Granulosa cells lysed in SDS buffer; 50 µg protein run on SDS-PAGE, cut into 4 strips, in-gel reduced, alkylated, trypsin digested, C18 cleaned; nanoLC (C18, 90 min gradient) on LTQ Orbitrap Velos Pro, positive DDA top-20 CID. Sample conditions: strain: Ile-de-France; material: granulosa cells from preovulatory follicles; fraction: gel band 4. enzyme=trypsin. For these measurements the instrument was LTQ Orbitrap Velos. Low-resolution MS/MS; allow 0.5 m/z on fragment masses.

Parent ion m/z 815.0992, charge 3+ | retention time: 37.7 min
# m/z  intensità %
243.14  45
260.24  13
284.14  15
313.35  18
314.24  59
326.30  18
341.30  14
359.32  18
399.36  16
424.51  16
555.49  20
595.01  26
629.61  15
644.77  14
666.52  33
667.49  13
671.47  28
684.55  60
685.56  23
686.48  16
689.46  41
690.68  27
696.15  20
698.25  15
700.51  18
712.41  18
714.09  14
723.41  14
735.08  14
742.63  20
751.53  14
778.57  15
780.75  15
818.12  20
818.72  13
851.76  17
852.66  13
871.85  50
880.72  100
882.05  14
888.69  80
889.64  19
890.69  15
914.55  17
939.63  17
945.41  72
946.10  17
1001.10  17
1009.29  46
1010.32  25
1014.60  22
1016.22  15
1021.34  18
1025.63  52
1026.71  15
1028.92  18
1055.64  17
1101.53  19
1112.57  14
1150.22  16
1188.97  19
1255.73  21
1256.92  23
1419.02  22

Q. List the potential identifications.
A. LEALKEGGGSLAEYHAKATEQLK
Probability correct: 0.99

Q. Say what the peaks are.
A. y2+ = 260.24; y6+ = 689.46; y8+ = 888.69; y9+ = 1025.63; y10++ = 595.01; y13++ = 751.53; y17++ = 880.72; y18++ = 945.41; y19++ = 1009.29; y21++ = 1101.53; b2+ = 243.14; b3+ = 314.24; b5+ = 555.49; b6+ = 684.55; b11+ = 1055.64; b13+ = 1255.73; b15++ = 778.57; b20++ = 1028.92; y6-H2O+ = 671.47; y13-H2O++ = 742.63; b6-H2O+ = 666.52; a10+ = 914.55; b6-H2O+ iso1 = 667.49; b6+ iso1 = 685.56; y8+ iso1 = 889.64; y9+ iso1 = 1026.71

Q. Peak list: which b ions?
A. b2, b3, b5, b6, b11, b13, b15 and b20.

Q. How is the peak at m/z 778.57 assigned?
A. The ion b15++ accounts for m/z 778.57: the first 15 residues (LEALKEGGGSLAEYH), charge 2+.

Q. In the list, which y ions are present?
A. y2, y6, y8, y9, y10, y13, y17, y18, y19 and y21.

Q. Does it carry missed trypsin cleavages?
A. The chain stayed uncut after K5 and K17, which makes 2.